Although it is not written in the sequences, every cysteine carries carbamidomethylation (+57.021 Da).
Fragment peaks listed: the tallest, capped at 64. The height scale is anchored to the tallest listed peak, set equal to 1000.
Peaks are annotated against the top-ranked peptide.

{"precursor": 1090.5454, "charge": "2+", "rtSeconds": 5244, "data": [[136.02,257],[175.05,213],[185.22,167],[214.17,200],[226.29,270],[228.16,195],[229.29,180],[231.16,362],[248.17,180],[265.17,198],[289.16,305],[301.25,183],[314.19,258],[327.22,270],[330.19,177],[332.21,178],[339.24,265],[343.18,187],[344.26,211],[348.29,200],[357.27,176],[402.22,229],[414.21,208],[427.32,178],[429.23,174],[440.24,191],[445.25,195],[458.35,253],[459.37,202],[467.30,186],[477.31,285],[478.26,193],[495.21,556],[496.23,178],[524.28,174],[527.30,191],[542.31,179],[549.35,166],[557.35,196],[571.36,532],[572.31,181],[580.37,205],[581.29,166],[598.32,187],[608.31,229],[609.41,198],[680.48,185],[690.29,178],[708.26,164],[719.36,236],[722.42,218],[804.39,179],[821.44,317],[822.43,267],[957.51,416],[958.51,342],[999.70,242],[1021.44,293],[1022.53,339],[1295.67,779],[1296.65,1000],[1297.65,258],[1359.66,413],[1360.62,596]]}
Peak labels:
ion	m/z
y1	175.05
y2-H2O	214.17
b2	265.17
y3	289.16
y4	402.22
a4	467.30
b4	495.21
b4 isotope	496.23
y5	549.35
a5	580.37
b5	608.31
y13++	680.48
b6	722.42
b7-NH3	804.39
b7	821.44
y10	1021.44
y13	1359.66
Ranking:
#1 YTTEINVPQIGGVMQM(ox)LGGR - 75%
#2 YTTEINVPQIGGVM(ox)QMLGGR - 20%
Too few site-determining ions to place the modification firmly.
Measured neutral mass: 2179.076 Da

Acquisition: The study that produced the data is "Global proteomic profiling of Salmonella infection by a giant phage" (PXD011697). Organism: Salmonella phage SPN3US. The sample: material: cells; medium: M9CA medium with glucose. The proteins had been digested by trypsin. Analysis was carried out on Orbitrap Fusion Lumos. Fragments were measured at unit resolution, so match them within 0.5 m/z.